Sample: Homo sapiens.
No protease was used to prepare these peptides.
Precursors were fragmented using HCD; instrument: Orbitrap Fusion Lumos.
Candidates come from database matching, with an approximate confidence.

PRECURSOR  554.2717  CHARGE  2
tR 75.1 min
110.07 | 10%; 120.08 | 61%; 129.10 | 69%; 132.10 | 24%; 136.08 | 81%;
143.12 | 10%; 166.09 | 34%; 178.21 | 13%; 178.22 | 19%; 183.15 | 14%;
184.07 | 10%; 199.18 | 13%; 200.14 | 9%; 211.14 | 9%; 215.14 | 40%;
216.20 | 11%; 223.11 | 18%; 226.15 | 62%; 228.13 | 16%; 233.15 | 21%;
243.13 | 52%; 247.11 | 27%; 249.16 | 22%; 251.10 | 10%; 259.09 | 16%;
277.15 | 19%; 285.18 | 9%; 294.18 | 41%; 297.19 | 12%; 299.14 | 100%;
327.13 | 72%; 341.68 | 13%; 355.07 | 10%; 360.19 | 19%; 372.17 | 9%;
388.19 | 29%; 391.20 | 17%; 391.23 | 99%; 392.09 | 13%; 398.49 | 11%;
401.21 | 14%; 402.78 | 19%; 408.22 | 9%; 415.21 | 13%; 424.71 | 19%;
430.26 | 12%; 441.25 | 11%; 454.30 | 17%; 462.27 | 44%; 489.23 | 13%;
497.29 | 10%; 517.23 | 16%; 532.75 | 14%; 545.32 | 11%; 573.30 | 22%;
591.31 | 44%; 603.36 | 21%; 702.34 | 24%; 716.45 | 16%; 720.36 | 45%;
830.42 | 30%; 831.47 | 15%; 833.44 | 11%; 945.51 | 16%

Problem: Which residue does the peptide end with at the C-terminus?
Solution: Phenylalanine, symbol F.

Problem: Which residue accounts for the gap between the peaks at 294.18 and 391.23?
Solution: The residue mass of proline (P) is 97.05, which matches the gap of 97.05.

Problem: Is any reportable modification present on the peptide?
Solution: Yes, record cyclisation to pyroglutamate on the N-terminus.

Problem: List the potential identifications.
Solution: [Gln->pyro-Glu]-QYLEEAPKF [99%]

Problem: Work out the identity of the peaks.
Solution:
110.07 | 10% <none>; 120.08 | 61% <F immonium>; 129.10 | 69% <none>; 132.10 | 24% <none>; 136.08 | 81% <Y immonium>;
143.12 | 10% <none>; 166.09 | 34% <y1>; 178.21 | 13% <none>; 178.22 | 19% <none>; 183.15 | 14% <none>;
184.07 | 10% <none>; 199.18 | 13% <none>; 200.14 | 9% <none>; 211.14 | 9% <none>; 215.14 | 40% <none>;
216.20 | 11% <none>; 223.11 | 18% <none>; 226.15 | 62% <none>; 228.13 | 16% <none>; 233.15 | 21% <none>;
243.13 | 52% <none>; 247.11 | 27% <a2>; 249.16 | 22% <none>; 251.10 | 10% <none>; 259.09 | 16% <none>;
277.15 | 19% <y2-NH3>; 285.18 | 9% <none>; 294.18 | 41% <y2>; 297.19 | 12% <int(APK)>; 299.14 | 100% <none>;
327.13 | 72% <none>; 341.68 | 13% <none>; 355.07 | 10% <none>; 360.19 | 19% <a3>; 372.17 | 9% <int(LEE)>;
388.19 | 29% <b3>; 391.20 | 17% <none>; 391.23 | 99% <y3>; 392.09 | 13% <none>; 398.49 | 11% <none>;
401.21 | 14% <none>; 402.78 | 19% <none>; 408.22 | 9% <y7-H2O++>; 415.21 | 13% <none>; 424.71 | 19% <none>;
430.26 | 12% <none>; 441.25 | 11% <none>; 454.30 | 17% <none>; 462.27 | 44% <y4>; 489.23 | 13% <none>;
497.29 | 10% <none>; 517.23 | 16% <b4>; 532.75 | 14% <none>; 545.32 | 11% <none>; 573.30 | 22% <y5-H2O>;
591.31 | 44% <y5>; 603.36 | 21% <none>; 702.34 | 24% <y6-H2O>; 716.45 | 16% <none>; 720.36 | 45% <y6>;
830.42 | 30% <none>; 831.47 | 15% <none>; 833.44 | 11% <y7>; 945.51 | 16% <none>

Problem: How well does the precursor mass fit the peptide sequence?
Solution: m/z calculated: 554.2715. Resulting error: +0.4 ppm.

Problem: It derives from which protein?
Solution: Trafficking protein particle complex subunit 6A (TRAPPC6A, O75865), residues 111 to 119.

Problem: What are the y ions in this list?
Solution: y1, y2, y3, y4, y5, y6 and y7.